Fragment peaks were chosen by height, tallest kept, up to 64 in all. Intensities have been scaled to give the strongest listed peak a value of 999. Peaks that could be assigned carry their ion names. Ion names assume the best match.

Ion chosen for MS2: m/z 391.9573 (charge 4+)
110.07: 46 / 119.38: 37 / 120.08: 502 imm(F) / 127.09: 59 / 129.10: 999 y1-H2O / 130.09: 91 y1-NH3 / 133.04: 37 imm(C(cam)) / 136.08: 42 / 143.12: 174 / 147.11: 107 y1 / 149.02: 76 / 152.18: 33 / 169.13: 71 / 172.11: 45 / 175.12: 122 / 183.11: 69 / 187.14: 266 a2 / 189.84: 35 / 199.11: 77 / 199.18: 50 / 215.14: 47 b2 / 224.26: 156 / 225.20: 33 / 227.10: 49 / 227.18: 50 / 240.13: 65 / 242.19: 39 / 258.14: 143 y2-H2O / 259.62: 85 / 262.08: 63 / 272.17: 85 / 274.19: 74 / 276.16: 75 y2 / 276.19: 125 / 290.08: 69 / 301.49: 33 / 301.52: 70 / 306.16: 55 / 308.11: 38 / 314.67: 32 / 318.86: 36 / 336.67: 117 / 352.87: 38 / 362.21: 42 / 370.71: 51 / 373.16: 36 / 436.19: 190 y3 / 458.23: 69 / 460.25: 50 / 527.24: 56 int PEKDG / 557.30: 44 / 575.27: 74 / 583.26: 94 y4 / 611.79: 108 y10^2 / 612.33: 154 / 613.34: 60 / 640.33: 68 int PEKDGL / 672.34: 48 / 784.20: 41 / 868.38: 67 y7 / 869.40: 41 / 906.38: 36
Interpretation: TLKPEKDGLFC(+57.02)EK - 0.99
Bonds covered: 7 of 12 | Source protein: DNA-directed RNA polymerase subunit beta' (rpoC, A0ABY6I9X6) | Residues: 38-50 | Taxon: Streptomyces peucetius | Measured neutral mass: 1563.800 Da | Order not shown by the fragments: T1-L2, P4-K6, D7-L9

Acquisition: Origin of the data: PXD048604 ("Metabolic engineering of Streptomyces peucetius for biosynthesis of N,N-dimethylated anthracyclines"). Species of origin: Streptomyces peucetius subsp. caesius. Digestion protease: trypsin. The instrument was Q Exactive HF, and the fragmentation method was HCD.